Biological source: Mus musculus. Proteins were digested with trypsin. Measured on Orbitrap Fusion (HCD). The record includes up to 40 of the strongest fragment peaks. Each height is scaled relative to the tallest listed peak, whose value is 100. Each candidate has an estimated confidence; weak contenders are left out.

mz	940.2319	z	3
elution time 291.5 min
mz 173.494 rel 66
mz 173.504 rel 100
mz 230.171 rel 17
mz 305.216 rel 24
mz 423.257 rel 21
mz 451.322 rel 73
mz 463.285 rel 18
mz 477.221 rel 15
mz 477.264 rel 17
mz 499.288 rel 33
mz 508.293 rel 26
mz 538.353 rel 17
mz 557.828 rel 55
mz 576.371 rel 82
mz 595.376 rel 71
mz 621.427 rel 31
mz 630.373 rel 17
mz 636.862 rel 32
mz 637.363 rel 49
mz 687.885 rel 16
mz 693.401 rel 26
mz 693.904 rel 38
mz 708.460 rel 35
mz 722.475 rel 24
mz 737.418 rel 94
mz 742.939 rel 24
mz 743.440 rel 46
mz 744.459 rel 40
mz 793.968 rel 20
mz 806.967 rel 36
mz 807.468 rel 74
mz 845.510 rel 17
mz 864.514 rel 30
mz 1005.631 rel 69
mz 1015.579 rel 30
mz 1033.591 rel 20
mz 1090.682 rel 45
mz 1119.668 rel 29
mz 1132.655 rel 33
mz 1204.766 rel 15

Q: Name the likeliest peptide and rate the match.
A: (tmtpro)-ASIPATSTVQNVLINPSLIGSK(tmtpro) (prob. 0.90)

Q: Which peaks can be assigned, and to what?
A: cleaved tag 305.216; y1 451.322; b2 463.285; y2 538.353; b3 576.371; y3 595.376; y4 708.460; b5 744.459; b6 845.510; y7 1005.631; b8-H2O 1015.579; b8 1033.591; y8 1119.668; b9 1132.655

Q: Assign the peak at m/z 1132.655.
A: The ion b9 gives the peak at m/z 1132.655; it corresponds to the first 9 residues (ASIPATSTV), charge 1+.

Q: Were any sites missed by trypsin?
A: None.

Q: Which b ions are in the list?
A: b2, b3, b5, b6, b8 and b9.

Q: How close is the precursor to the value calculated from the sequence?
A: Error in ppm: +9.8 (calculated m/z 940.2226).